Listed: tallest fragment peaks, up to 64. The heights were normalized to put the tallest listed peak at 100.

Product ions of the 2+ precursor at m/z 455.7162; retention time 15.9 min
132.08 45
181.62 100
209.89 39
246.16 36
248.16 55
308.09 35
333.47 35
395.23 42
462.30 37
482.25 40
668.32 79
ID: NQGESFTK
Certainty: very high
Elemental formula: C38H59N11O15
Mass error: -1.5 ppm
Backbone bonds with an ion: 4 of 7
Protein match: Coatomer subunit gamma (At4g34450, Q0WW26)
Protein positions: 58-65
Neutral mass: 909.418 Da
Cleavage: one end was not made by the enzyme
Stretches of unproven order: N1-Q2, G3-E4, T7-K8
Peak assignments:
mz,ion
248.16,y2
395.23,y3
482.25,y4
668.32,y6

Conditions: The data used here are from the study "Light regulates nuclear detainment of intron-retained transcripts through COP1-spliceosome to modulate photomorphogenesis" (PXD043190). Species sampled: Arabidopsis thaliana. Recorded for this sample: genotype: DCS1 overexpression (YFP tag); treatment: immunoprecipitation bait DCS1 (YFP tag). Protein digestion was performed with trypsin. MS2 spectra: HCD, acquired on Orbitrap Fusion.